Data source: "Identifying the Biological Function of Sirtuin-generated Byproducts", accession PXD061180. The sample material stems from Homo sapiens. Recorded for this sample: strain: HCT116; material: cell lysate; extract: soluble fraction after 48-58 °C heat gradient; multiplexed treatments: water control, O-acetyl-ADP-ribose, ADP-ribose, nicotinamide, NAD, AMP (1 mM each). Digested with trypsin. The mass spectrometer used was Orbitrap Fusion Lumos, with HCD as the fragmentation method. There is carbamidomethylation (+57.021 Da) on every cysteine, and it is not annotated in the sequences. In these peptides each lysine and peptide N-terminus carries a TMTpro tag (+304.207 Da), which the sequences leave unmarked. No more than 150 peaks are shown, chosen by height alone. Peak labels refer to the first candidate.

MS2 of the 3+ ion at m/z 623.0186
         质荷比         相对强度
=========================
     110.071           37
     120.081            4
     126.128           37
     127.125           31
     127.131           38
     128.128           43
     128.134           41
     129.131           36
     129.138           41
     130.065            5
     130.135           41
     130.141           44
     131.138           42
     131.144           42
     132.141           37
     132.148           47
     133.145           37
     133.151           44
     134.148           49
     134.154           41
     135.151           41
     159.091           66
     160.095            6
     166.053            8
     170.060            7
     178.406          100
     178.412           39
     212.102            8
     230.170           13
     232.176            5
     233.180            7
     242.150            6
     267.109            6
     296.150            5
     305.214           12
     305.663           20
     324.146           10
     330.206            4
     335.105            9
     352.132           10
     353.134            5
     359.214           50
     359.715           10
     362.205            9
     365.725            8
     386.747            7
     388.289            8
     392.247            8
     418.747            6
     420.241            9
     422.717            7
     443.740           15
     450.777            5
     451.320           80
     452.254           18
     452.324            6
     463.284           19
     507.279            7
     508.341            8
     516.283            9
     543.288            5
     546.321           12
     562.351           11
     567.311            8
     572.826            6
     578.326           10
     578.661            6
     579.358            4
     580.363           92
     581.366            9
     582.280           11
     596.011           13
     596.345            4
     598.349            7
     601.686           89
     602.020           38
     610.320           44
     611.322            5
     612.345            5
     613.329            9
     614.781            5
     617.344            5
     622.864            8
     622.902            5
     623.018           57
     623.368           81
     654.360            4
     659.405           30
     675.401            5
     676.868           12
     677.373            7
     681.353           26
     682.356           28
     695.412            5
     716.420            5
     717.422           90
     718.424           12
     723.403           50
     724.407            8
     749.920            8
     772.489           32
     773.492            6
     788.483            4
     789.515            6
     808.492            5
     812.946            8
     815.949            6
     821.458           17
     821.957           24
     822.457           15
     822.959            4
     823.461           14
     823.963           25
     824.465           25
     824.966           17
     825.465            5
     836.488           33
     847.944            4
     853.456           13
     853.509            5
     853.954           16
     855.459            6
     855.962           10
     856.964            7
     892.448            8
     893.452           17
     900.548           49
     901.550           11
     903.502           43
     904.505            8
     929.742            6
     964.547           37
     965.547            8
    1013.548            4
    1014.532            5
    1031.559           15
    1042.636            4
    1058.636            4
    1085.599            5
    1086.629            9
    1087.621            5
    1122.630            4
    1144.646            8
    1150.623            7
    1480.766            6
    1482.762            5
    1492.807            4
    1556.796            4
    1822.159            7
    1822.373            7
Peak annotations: 451.320 -> y1+ | 580.363 -> y2+ | 717.422 -> y3+ | 359.214 -> y3++ | 903.502 -> y4+ | 452.254 -> y4++ | 1031.559 -> y5+ | 516.283 -> y5++ | 1144.646 -> y6+ | 572.826 -> y6++ | 392.247 -> b1+ | 463.284 -> b2+ | 610.320 -> b3+ | 723.403 -> b4+ | 836.488 -> b5+ | 964.547 -> b6+ | 1150.623 -> b7+ | 562.351 -> y2-H2O+ | 443.740 -> y4-NH3++ | 1013.548 -> y5-H2O+ | 1014.532 -> y5-NH3+ | 507.279 -> y5-H2O++ | 546.321 -> b3-CH4SO+ | 659.405 -> b4-CH4SO+ | 772.489 -> b5-CH4SO+ | 900.548 -> b6-CH4SO+ | 1086.629 -> b7-CH4SO+ | 695.412 -> a4+ | 808.492 -> a5+ | 1122.630 -> a7+ | 601.686 -> prec-CH4SO+++ | 617.344 -> prec-NH3+++ | 623.018 -> prec+++ | 242.150 -> internal LQ | 267.109 -> internal HE | 296.150 -> internal WH-CO | 324.146 -> internal WH | 110.071 -> immonium H | 159.091 -> immonium W | 305.214 -> whole tag | 126.128 -> reporter | 127.125 -> reporter | 127.131 -> reporter | 128.128 -> reporter | 128.134 -> reporter | 129.131 -> reporter | 129.138 -> reporter | 130.135 -> reporter | 130.141 -> reporter | 131.138 -> reporter | 131.144 -> reporter | 132.141 -> reporter | 132.148 -> reporter | 133.145 -> reporter | 133.151 -> reporter | 134.148 -> reporter | 134.154 -> reporter | 135.151 -> reporter | 160.095 -> immonium W isotope | 359.715 -> y3++ isotope | 452.324 -> y1+ isotope | 581.366 -> y2+ isotope | 602.020 -> prec-CH4SO+++ isotope | 611.322 -> b3+ isotope | 718.424 -> y3+ isotope | 724.407 -> b4+ isotope | 773.492 -> b5-CH4SO+ isotope | 901.550 -> b6-CH4SO+ isotope | 904.505 -> y4+ isotope | 965.547 -> b6+ isotope
Top hit: SAM[+15.9949]LLQWHEK
Estimated probability: 99%
Also possible: n/a
Mods: oxidation on M3
Elemental formula: C72[13C]14H137N17[15N]4O22S
Mass error: +1.1 ppm
Bonds covered: 9 of 9
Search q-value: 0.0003
Source protein: Actin-related protein 2/3 complex subunit 5 (ARPC5, O15511)
Position in protein: 122-131
Species: Homo sapiens
Observed mass: 1866.034 Da
Peptide ends: one end was not made by the enzyme